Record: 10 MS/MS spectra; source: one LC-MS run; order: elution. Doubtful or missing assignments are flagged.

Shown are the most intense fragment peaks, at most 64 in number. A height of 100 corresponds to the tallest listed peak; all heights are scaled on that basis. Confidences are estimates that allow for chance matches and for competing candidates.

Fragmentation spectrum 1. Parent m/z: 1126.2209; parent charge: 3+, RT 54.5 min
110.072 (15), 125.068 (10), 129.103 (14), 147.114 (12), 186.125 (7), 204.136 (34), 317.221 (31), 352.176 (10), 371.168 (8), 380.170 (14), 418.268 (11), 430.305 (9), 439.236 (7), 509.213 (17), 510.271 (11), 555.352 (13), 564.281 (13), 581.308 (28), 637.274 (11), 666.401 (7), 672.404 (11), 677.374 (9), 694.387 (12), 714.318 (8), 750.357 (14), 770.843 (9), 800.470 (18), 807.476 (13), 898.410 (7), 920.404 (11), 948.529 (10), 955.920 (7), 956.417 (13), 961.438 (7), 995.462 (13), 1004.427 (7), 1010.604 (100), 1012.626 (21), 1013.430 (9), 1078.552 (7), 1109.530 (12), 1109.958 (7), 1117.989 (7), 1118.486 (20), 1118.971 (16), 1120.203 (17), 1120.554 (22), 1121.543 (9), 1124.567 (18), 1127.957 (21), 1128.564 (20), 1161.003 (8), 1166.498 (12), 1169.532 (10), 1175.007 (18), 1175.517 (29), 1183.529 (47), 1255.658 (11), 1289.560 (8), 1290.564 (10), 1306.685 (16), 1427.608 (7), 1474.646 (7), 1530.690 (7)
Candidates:
- GQGHEQLGSGSHNHNANNANNNIPIGAGNAIIGK as its M+1 isotope (prob. 90%)
Elemental formula: C138H219N51O49
Intensity explained: 58%
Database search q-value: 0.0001
Identified fragments:
110.072 15 imm. H
125.068 10 n/a
129.103 14 y(1)-H2O
147.114 12 y(1)
186.125 7 y(2)-H2O
204.136 34 y(2)
317.221 31 y(3)
352.176 10 a(4)
371.168 8 internal-ANNA
380.170 14 b(4)
418.268 11 n/a
430.305 9 y(4)
439.236 7 internal-NNIP
509.213 17 b(5)
510.271 11 internal-PIGAGN
555.352 13 n/a
564.281 13 n/a
581.308 28 n/a
637.274 11 b(6)
666.401 7 n/a
672.404 11 y(7)
677.374 9 n/a
694.387 12 n/a
714.318 8 n/a
750.357 14 b(7)
770.843 9 b(15) 2+
800.470 18 y(9)
807.476 13 n/a
898.410 7 n/a
920.404 11 b(18) 2+
948.529 10 n/a
955.920 7 b(19) 2+
956.417 13 b(19) 2+ M+1
961.438 7 n/a
995.462 13 n/a
1004.427 7 b(20)-NH3 2+
1010.604 100 y(11)
1012.626 21 n/a
1013.430 9 n/a
1078.552 7 n/a
1109.530 12 n/a
1109.958 7 n/a
1117.989 7 b(22)-H2O 2+
1118.486 20 b(22)-H2O 2+ M+1
1118.971 16 n/a
1120.203 17 precursor-NH3 3+
1120.554 22 n/a
1121.543 9 n/a
1124.567 18 n/a
1127.957 21 n/a
1128.564 20 n/a
1161.003 8 n/a
1166.498 12 n/a
1169.532 10 n/a
1175.007 18 b(23)-NH3 2+
1175.517 29 b(12)
1183.529 47 b(23) 2+
1255.658 11 n/a
1289.560 8 b(13)
1290.564 10 b(13) M+1
1306.685 16 n/a
1427.608 7 n/a
1474.646 7 n/a
1530.690 7 n/a

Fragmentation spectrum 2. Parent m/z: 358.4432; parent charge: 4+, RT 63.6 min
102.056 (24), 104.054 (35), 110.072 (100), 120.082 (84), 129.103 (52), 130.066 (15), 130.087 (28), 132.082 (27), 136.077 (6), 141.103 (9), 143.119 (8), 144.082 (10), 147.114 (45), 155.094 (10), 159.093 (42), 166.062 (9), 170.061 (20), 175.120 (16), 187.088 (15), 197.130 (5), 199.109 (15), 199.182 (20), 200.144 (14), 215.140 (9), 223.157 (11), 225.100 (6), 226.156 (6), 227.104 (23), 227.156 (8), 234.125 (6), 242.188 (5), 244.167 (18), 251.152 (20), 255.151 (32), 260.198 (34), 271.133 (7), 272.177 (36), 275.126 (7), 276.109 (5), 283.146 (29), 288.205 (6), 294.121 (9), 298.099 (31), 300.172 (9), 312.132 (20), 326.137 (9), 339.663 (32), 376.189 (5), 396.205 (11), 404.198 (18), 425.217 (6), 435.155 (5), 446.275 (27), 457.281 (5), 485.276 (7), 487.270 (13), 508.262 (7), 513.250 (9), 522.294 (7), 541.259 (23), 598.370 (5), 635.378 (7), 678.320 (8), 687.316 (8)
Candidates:
- WIPEILHHC(+57.02)PK as its M+1 isotope (prob. 99%)
Elemental formula: C67H100N18O15S
Intensity explained: 41%
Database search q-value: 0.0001
Identified fragments:
102.056 24 imm. E
104.054 35 n/a
110.072 100 imm. H
120.082 84 n/a
129.103 52 y(1)-H2O
130.066 15 n/a
130.087 28 y(1)-NH3
132.082 27 n/a
136.077 6 n/a
141.103 9 n/a
143.119 8 n/a
144.082 10 n/a
147.114 45 y(1)
155.094 10 n/a
159.093 42 imm. W
166.062 9 n/a
170.061 20 n/a
175.120 16 n/a
187.088 15 n/a
197.130 5 n/a
199.109 15 n/a
199.182 20 n/a
200.144 14 n/a
215.140 9 n/a
223.157 11 n/a
225.100 6 n/a
226.156 6 y(2)-H2O
227.104 23 n/a
227.156 8 n/a
234.125 6 n/a
242.188 5 n/a
244.167 18 y(2)
251.152 20 n/a
255.151 32 n/a
260.198 34 n/a
271.133 7 y(4) 2+
272.177 36 a(2)
275.126 7 n/a
276.109 5 n/a
283.146 29 n/a
288.205 6 n/a
294.121 9 n/a
298.099 31 n/a
300.172 9 b(2)
312.132 20 n/a
326.137 9 n/a
339.663 32 y(5) 2+
376.189 5 n/a
396.205 11 y(6) 2+
404.198 18 y(3)
425.217 6 n/a
435.155 5 internal-HHC(+57.02)
446.275 27 n/a
457.281 5 n/a
485.276 7 n/a
487.270 13 n/a
508.262 7 b(4)-H2O
513.250 9 n/a
522.294 7 n/a
541.259 23 y(4)
598.370 5 n/a
635.378 7 n/a
678.320 8 y(5)
687.316 8 n/a

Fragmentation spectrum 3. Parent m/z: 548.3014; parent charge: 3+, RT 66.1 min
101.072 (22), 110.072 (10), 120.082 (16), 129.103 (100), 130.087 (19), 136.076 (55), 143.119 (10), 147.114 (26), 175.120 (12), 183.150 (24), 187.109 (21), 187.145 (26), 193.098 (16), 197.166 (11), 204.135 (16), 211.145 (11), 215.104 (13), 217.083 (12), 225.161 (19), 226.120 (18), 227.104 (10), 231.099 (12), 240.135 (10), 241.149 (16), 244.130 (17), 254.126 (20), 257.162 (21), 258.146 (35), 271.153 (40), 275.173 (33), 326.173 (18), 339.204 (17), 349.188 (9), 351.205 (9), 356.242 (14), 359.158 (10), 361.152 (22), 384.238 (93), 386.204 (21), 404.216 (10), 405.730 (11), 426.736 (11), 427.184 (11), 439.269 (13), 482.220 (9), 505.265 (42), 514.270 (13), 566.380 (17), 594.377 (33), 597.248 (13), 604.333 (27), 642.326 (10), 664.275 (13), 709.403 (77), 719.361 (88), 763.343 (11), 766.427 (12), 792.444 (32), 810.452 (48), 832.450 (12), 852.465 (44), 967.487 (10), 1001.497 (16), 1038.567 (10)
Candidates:
- NRIPIDTIDVTEQK as its M+1 isotope (prob. 99%)
Elemental formula: C70H120N20O25
Intensity explained: 68%
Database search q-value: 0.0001
Identified fragments:
101.072 22 imm. Q
110.072 10 n/a
120.082 16 n/a
129.103 100 y(1)-H2O
130.087 19 y(1)-NH3
136.076 55 n/a
143.119 10 n/a
147.114 26 y(1)
175.120 12 n/a
183.150 24 internal-IP-CO
187.109 21 internal-DV-CO
187.145 26 n/a
193.098 16 n/a
197.166 11 n/a
204.135 16 n/a
211.145 11 internal-IP
215.104 13 internal-DV
217.083 12 internal-DT
225.161 19 n/a
226.120 18 n/a
227.104 10 n/a
231.099 12 internal-TE
240.135 10 n/a
241.149 16 b(4) 2+
244.130 17 y(4)-H2O 2+
254.126 20 b(2)-NH3
257.162 21 y(2)-H2O
258.146 35 y(2)-NH3
271.153 40 b(2)
275.173 33 y(2)
326.173 18 internal-PID
339.204 17 n/a
349.188 9 n/a
351.205 9 n/a
356.242 14 a(3)
359.158 10 internal-TEQ
361.152 22 n/a
384.238 93 b(3)
386.204 21 y(3)-H2O
404.216 10 y(3)
405.730 11 b(7) 2+
426.736 11 n/a
427.184 11 n/a
439.269 13 n/a
482.220 9 n/a
505.265 42 y(4)
514.270 13 n/a
566.380 17 a(5)
594.377 33 b(5)
597.248 13 n/a
604.333 27 y(5)
642.326 10 n/a
664.275 13 n/a
709.403 77 b(6)
719.361 88 y(6)
763.343 11 n/a
766.427 12 n/a
792.444 32 b(7)-H2O
810.452 48 b(7)
832.450 12 y(7)
852.465 44 n/a
967.487 10 n/a
1001.497 16 n/a
1038.567 10 b(9)

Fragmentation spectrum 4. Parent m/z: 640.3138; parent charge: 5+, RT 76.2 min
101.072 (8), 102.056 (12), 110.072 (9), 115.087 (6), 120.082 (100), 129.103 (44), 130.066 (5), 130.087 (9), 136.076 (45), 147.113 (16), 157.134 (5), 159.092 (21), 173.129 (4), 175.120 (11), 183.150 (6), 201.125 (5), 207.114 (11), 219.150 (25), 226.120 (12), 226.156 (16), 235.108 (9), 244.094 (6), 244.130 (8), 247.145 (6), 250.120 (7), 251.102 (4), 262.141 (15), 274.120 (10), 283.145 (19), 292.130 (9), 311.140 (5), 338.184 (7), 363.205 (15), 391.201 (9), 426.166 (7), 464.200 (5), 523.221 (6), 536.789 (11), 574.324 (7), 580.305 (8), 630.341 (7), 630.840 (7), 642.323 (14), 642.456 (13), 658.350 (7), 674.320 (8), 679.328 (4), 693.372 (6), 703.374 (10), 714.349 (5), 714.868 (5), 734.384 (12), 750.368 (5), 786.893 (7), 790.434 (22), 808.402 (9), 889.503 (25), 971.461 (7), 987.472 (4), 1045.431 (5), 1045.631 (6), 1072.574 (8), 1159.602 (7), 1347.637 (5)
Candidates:
- VFNETDKEFLSNAEPKPIEEEASKSDDK as its M+1 isotope (prob. 90%)
Elemental formula: C138H214N34O53
Intensity explained: 36%
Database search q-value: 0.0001
Identified fragments:
101.072 8 n/a
102.056 12 imm. E
110.072 9 n/a
115.087 6 n/a
120.082 100 imm. F
129.103 44 y(1)-H2O
130.066 5 n/a
130.087 9 y(1)-NH3
136.076 45 n/a
147.113 16 y(1)
157.134 5 n/a
159.092 21 n/a
173.129 4 n/a
175.120 11 n/a
183.150 6 n/a
201.125 5 n/a
207.114 11 n/a
219.150 25 a(2)
226.120 12 n/a
226.156 16 n/a
235.108 9 n/a
244.094 6 n/a
244.130 8 y(2)-H2O
247.145 6 b(2)
250.120 7 n/a
251.102 4 n/a
262.141 15 y(2)
274.120 10 n/a
283.145 19 n/a
292.130 9 n/a
311.140 5 n/a
338.184 7 n/a
363.205 15 n/a
391.201 9 n/a
426.166 7 n/a
464.200 5 y(4)
523.221 6 n/a
536.789 11 n/a
574.324 7 n/a
580.305 8 n/a
630.341 7 n/a
630.840 7 n/a
642.323 14 n/a
642.456 13 n/a
658.350 7 n/a
674.320 8 y(12) 2+
679.328 4 y(6)
693.372 6 n/a
703.374 10 n/a
714.349 5 n/a
714.868 5 n/a
734.384 12 n/a
750.368 5 y(7)
786.893 7 y(14) 2+
790.434 22 n/a
808.402 9 n/a
889.503 25 n/a
971.461 7 n/a
987.472 4 y(18) 2+
1045.431 5 n/a
1045.631 6 n/a
1072.574 8 n/a
1159.602 7 n/a
1347.637 5 y(12)

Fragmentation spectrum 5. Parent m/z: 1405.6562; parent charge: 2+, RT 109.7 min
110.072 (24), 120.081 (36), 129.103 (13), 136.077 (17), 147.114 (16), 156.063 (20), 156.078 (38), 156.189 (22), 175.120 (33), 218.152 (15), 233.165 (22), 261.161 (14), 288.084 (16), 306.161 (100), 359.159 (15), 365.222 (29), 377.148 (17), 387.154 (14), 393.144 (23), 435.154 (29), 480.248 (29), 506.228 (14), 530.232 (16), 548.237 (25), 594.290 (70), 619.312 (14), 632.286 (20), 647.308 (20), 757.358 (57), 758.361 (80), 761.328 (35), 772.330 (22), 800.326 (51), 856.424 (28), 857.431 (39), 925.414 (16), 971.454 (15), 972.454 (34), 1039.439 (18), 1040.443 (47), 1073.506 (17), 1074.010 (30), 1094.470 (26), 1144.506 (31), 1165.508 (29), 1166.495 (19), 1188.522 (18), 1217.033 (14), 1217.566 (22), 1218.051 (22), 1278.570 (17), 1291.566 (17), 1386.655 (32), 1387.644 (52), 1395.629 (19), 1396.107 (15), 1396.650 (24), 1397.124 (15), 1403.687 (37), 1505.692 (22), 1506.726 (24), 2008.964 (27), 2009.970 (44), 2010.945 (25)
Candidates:
- LFDGDDHPYKDNLIAFADENPDMR as its M+2 isotope (prob. 90%)
Elemental formula: C123H178N32O42S
Intensity explained: 42%
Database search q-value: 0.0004
Identified fragments:
110.072 24 imm. H
120.081 36 imm. F
129.103 13 n/a
136.077 17 imm. Y
147.114 16 n/a
156.063 20 n/a
156.078 38 n/a
156.189 22 n/a
175.120 33 y(1)
218.152 15 n/a
233.165 22 a(2)
261.161 14 b(2)
288.084 16 internal-DGD
306.161 100 y(2)
359.159 15 n/a
365.222 29 n/a
377.148 17 n/a
387.154 14 n/a
393.144 23 n/a
435.154 29 internal-FDGD
480.248 29 n/a
506.228 14 n/a
530.232 16 b(5)-H2O
548.237 25 b(5)
594.290 70 n/a
619.312 14 n/a
632.286 20 y(5)
647.308 20 n/a
757.358 57 n/a
758.361 80 n/a
761.328 35 y(6)
772.330 22 a(7)
800.326 51 b(7)
856.424 28 n/a
857.431 39 n/a
925.414 16 n/a
971.454 15 n/a
972.454 34 n/a
1039.439 18 n/a
1040.443 47 n/a
1073.506 17 y(18) 2+
1074.010 30 y(18) 2+ M+1
1094.470 26 y(9)
1144.506 31 n/a
1165.508 29 y(10)
1166.495 19 n/a
1188.522 18 b(10)
1217.033 14 y(21) 2+
1217.566 22 n/a
1218.051 22 n/a
1278.570 17 y(11)
1291.566 17 n/a
1386.655 32 n/a
1387.644 52 n/a
1395.629 19 precursor-H2O 2+
1396.107 15 precursor-NH3 2+
1396.650 24 n/a
1397.124 15 n/a
1403.687 37 n/a
1505.692 22 y(13)
1506.726 24 n/a
2008.964 27 y(17)
2009.970 44 y(17) M+1
2010.945 25 n/a

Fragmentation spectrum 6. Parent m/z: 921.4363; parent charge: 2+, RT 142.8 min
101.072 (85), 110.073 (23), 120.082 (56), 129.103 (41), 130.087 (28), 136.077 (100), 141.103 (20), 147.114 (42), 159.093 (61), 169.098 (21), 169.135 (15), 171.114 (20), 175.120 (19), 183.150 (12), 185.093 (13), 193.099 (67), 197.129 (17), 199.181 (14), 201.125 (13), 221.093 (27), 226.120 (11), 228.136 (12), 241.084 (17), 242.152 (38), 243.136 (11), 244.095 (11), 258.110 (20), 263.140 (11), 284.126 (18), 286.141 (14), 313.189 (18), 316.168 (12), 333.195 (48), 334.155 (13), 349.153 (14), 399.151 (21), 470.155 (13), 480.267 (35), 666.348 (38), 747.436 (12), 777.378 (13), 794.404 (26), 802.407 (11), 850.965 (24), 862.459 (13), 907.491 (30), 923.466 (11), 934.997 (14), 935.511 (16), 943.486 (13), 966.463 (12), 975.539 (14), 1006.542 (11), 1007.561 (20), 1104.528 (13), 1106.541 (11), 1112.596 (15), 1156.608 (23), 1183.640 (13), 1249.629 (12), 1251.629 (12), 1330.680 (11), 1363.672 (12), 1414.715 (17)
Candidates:
- GYQENDQVIQWFWK as its M+1 isotope (prob. 70%)
- GYQEN(+0.98)DQVIQWFWK (prob. 15%)
- something else (prob. 15%)
The extra dalton could be deamidation or an isotope peak.
Identified fragments (top candidate):
101.072 85 imm. Q
110.073 23 n/a
120.082 56 imm. F
129.103 41 y(1)-H2O
130.087 28 y(1)-NH3
136.077 100 imm. Y
141.103 20 n/a
147.114 42 y(1)
159.093 61 imm. W
169.098 21 n/a
169.135 15 n/a
171.114 20 n/a
175.120 19 n/a
183.150 12 n/a
185.093 13 n/a
193.099 67 a(2)
197.129 17 n/a
199.181 14 n/a
201.125 13 n/a
221.093 27 b(2)
226.120 11 n/a
228.136 12 internal-QV
241.084 17 n/a
242.152 38 internal-IQ
243.136 11 n/a
244.095 11 internal-EN
258.110 20 internal-QE
263.140 11 n/a
284.126 18 n/a
286.141 14 n/a
313.189 18 n/a
316.168 12 y(2)-NH3
333.195 48 y(2)
334.155 13 internal-WF
349.153 14 b(3)
399.151 21 n/a
470.155 13 n/a
480.267 35 y(3)
666.348 38 y(4)
747.436 12 n/a
777.378 13 y(5)-NH3
794.404 26 y(5)
802.407 11 n/a
850.965 24 n/a
862.459 13 n/a
907.491 30 y(6)
923.466 11 n/a
934.997 14 n/a
935.511 16 n/a
943.486 13 n/a
966.463 12 n/a
975.539 14 n/a
1006.542 11 n/a
1007.561 20 n/a
1104.528 13 n/a
1106.541 11 n/a
1112.596 15 n/a
1156.608 23 n/a
1183.640 13 n/a
1249.629 12 y(9)
1251.629 12 n/a
1330.680 11 n/a
1363.672 12 y(10)
1414.715 17 n/a

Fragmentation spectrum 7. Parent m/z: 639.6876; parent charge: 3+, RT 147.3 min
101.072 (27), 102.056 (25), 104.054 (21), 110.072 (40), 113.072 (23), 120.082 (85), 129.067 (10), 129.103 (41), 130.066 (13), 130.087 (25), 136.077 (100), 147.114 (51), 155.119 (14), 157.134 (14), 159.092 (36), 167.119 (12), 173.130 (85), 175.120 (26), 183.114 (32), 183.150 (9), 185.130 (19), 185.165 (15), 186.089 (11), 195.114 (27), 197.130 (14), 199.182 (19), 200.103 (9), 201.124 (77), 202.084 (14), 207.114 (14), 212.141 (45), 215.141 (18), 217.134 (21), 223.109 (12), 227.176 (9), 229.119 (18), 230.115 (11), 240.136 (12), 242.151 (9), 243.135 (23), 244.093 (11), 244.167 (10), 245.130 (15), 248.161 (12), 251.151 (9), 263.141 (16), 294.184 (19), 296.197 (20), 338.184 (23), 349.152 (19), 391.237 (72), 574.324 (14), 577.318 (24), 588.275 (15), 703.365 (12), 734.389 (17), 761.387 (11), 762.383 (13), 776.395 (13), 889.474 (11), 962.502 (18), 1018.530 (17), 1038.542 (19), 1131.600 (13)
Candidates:
- LSILETQLEDYLHLTK as its M+1 isotope (prob. 90%)
Elemental formula: C87H142N20O28
Intensity explained: 38%
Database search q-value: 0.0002
Identified fragments:
101.072 27 imm. Q
102.056 25 imm. E
104.054 21 n/a
110.072 40 imm. H
113.072 23 n/a
120.082 85 n/a
129.067 10 n/a
129.103 41 y(1)-H2O
130.066 13 n/a
130.087 25 y(1)-NH3
136.077 100 imm. Y
147.114 51 y(1)
155.119 14 n/a
157.134 14 n/a
159.092 36 n/a
167.119 12 n/a
173.130 85 a(2)
175.120 26 n/a
183.114 32 b(2)-H2O
183.150 9 n/a
185.130 19 n/a
185.165 15 n/a
186.089 11 n/a
195.114 27 n/a
197.130 14 n/a
199.182 19 n/a
200.103 9 n/a
201.124 77 b(2)
202.084 14 n/a
207.114 14 n/a
212.141 45 n/a
215.141 18 n/a
217.134 21 n/a
223.109 12 n/a
227.176 9 n/a
229.119 18 n/a
230.115 11 n/a
240.136 12 n/a
242.151 9 n/a
243.135 23 n/a
244.093 11 n/a
244.167 10 n/a
245.130 15 n/a
248.161 12 y(2)
251.151 9 n/a
263.141 16 n/a
294.184 19 n/a
296.197 20 b(3)-H2O
338.184 23 n/a
349.152 19 n/a
391.237 72 n/a
574.324 14 n/a
577.318 24 n/a
588.275 15 n/a
703.365 12 n/a
734.389 17 n/a
761.387 11 n/a
762.383 13 n/a
776.395 13 n/a
889.474 11 y(7)
962.502 18 n/a
1018.530 17 y(8)
1038.542 19 n/a
1131.600 13 y(9)

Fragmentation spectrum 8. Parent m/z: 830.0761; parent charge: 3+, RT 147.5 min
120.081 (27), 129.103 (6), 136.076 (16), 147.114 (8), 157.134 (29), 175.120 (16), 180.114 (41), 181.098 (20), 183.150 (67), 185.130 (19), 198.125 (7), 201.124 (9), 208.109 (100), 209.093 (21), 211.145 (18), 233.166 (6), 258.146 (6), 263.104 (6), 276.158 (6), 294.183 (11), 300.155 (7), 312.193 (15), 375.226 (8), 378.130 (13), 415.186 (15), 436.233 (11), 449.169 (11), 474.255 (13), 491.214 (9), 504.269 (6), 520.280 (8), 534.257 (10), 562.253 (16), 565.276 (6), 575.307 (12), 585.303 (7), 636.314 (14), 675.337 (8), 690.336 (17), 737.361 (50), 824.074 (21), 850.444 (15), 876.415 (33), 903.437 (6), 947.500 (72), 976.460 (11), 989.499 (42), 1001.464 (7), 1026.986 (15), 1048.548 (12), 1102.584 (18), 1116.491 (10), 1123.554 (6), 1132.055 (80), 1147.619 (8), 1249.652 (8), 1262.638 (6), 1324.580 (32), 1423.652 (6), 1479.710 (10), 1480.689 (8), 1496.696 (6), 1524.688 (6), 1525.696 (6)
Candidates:
- QPPITFELYDDVTPITAENFR with a sodium ion in place of a proton (+21.982 Da); the site is not settled (prob. 90%)
Identified fragments:
120.081 27 imm. F
129.103 6 n/a
136.076 16 imm. Y
147.114 8 n/a
157.134 29 n/a
175.120 16 y(1)
180.114 41 n/a
181.098 20 n/a
183.150 67 internal-PI-CO
185.130 19 n/a
198.125 7 a(2)
201.124 9 internal-VT
208.109 100 b(2)-H2O
209.093 21 b(2)-NH3
211.145 18 internal-PI
233.166 6 n/a
258.146 6 n/a
263.104 6 n/a
276.158 6 n/a
294.183 11 internal-PIT-H2O
300.155 7 n/a
312.193 15 internal-PIT
375.226 8 n/a
378.130 13 n/a
415.186 15 n/a
436.233 11 y(3)
449.169 11 n/a
474.255 13 y(8) 2+
491.214 9 n/a
504.269 6 n/a
520.280 8 b(5)-NH3
534.257 10 n/a
562.253 16 n/a
565.276 6 y(4)
575.307 12 n/a
585.303 7 n/a
636.314 14 y(5)
675.337 8 n/a
690.336 17 n/a
737.361 50 y(6)
824.074 21 precursor-H2O 3+
850.444 15 y(7)
876.415 33 n/a
903.437 6 n/a
947.500 72 y(8)
976.460 11 y(16) 2+
989.499 42 n/a
1001.464 7 n/a
1026.986 15 y(17) 2+
1048.548 12 y(9)
1102.584 18 n/a
1116.491 10 n/a
1123.554 6 n/a
1132.055 80 y(19) 2+
1147.619 8 y(10)
1249.652 8 n/a
1262.638 6 y(11)
1324.580 32 b(11)-NH3
1423.652 6 b(12)-NH3
1479.710 10 n/a
1480.689 8 n/a
1496.696 6 n/a
1524.688 6 b(13)-NH3
1525.696 6 b(13)-NH3 M+1

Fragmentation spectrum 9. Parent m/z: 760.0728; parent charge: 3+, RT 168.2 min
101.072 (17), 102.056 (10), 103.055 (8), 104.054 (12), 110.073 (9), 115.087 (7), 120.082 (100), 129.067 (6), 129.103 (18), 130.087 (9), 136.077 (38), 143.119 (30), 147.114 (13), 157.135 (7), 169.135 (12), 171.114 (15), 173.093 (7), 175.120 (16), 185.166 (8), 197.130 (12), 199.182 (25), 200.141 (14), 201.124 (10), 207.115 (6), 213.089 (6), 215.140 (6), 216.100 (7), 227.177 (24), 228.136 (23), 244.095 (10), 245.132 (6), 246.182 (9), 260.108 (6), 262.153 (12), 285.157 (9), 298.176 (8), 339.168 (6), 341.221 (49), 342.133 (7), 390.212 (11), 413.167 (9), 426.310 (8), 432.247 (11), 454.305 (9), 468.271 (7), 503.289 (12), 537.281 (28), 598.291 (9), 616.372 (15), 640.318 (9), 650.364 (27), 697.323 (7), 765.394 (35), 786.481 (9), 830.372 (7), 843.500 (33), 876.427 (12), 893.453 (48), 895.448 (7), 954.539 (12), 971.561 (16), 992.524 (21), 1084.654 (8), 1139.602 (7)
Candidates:
- LLNLPVTANDSFVQDLFQSR as its M+1 isotope (prob. 98%)
Elemental formula: C102H161N27O32
Intensity explained: 57%
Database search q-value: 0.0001
Identified fragments:
101.072 17 imm. Q
102.056 10 n/a
103.055 8 n/a
104.054 12 n/a
110.073 9 n/a
115.087 7 n/a
120.082 100 imm. F
129.067 6 n/a
129.103 18 n/a
130.087 9 n/a
136.077 38 n/a
143.119 30 n/a
147.114 13 n/a
157.135 7 n/a
169.135 12 internal-PV-CO
171.114 15 n/a
173.093 7 internal-TA
175.120 16 y(1)
185.166 8 n/a
197.130 12 internal-PV
199.182 25 a(2)
200.141 14 internal-LN-CO
201.124 10 internal-VT
207.115 6 n/a
213.089 6 n/a
215.140 6 n/a
216.100 7 internal-QS
227.177 24 b(2)
228.136 23 internal-LN
244.095 10 internal-QD
245.132 6 n/a
246.182 9 n/a
260.108 6 n/a
262.153 12 y(2)
285.157 9 n/a
298.176 8 internal-PVT
339.168 6 n/a
341.221 49 b(3)
342.133 7 n/a
390.212 11 y(3)
413.167 9 n/a
426.310 8 a(4)
432.247 11 n/a
454.305 9 b(4)
468.271 7 n/a
503.289 12 n/a
537.281 28 y(4)
598.291 9 internal-PVTAND
616.372 15 n/a
640.318 9 n/a
650.364 27 y(5)
697.323 7 n/a
765.394 35 y(6)
786.481 9 n/a
830.372 7 n/a
843.500 33 n/a
876.427 12 y(7)-NH3
893.453 48 y(7)
895.448 7 n/a
954.539 12 n/a
971.561 16 n/a
992.524 21 y(8)
1084.654 8 n/a
1139.602 7 y(9)

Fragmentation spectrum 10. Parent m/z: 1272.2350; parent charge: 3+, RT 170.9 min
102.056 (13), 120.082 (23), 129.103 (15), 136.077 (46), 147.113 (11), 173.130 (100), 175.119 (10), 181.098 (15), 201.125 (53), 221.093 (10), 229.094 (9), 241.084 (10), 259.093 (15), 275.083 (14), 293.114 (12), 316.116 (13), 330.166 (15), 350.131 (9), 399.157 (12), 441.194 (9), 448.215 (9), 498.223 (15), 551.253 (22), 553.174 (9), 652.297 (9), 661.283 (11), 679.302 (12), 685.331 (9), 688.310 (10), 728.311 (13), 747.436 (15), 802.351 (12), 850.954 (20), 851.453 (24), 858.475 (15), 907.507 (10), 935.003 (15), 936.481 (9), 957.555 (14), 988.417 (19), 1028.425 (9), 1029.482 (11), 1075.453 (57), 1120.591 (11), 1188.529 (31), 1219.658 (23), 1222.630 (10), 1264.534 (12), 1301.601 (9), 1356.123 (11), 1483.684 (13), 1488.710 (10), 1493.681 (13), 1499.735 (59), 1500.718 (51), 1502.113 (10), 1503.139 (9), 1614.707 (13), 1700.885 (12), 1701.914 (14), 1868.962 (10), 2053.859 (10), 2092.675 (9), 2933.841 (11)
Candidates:
- SLEEGYMYEALNNFVNC(+57.02)YDPTLLSGENHSEGMK as its M+3 isotope (prob. 55%)
- SLEEGYMYEALNNFVN(+0.98)C(+57.02)YDPTLLSGENHSEGMK as its M+2 isotope (prob. 10%)
- SLEEGYMYEALNN(+0.98)FVNC(+57.02)YDPTLLSGENHSEGMK as its M+2 isotope (prob. 10%)
- SLEEGYMYEALN(+0.98)NFVNC(+57.02)YDPTLLSGENHSEGMK as its M+2 isotope (prob. 10%)
The extra dalton could be deamidation or an isotope peak.
Identified fragments (top candidate):
102.056 13 imm. E
120.082 23 imm. F
129.103 15 y(1)-H2O
136.077 46 imm. Y
147.113 11 y(1)
173.130 100 a(2)
175.119 10 n/a
181.098 15 n/a
201.125 53 b(2)
221.093 10 internal-GY
229.094 9 internal-NN
241.084 10 internal-EE-H2O
259.093 15 internal-EE
275.083 14 internal-NC(+57.02)
293.114 12 internal-YE
316.116 13 internal-EEG
330.166 15 b(3)
350.131 9 n/a
399.157 12 n/a
441.194 9 b(4)-H2O
448.215 9 n/a
498.223 15 b(5)-H2O
551.253 22 y(5)
553.174 9 internal-NC(+57.02)YD
652.297 9 n/a
661.283 11 b(6)-H2O
679.302 12 b(6)
685.331 9 n/a
688.310 10 y(6)
728.311 13 n/a
747.436 15 n/a
802.351 12 y(7)
850.954 20 n/a
851.453 24 n/a
858.475 15 n/a
907.507 10 n/a
935.003 15 n/a
936.481 9 n/a
957.555 14 n/a
988.417 19 y(9)
1028.425 9 n/a
1029.482 11 n/a
1075.453 57 y(10)
1120.591 11 n/a
1188.529 31 y(11)
1219.658 23 n/a
1222.630 10 n/a
1264.534 12 n/a
1301.601 9 y(12)
1356.123 11 n/a
1483.684 13 n/a
1488.710 10 n/a
1493.681 13 n/a
1499.735 59 y(14)
1500.718 51 n/a
1502.113 10 n/a
1503.139 9 n/a
1614.707 13 n/a
1700.885 12 n/a
1701.914 14 n/a
1868.962 10 n/a
2053.859 10 n/a
2092.675 9 n/a
2933.841 11 n/a

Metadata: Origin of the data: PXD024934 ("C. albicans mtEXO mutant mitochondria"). Sample source (organism): Candida albicans. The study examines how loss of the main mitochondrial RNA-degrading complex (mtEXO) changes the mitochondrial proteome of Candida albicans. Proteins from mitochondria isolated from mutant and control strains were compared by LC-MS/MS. Recorded for this sample: material: isolated mitochondria; extract: FASP trypsin digest. Proteins were subjected to digestion with trypsin. Data were collected with HCD fragmentation on LTQ Orbitrap Elite.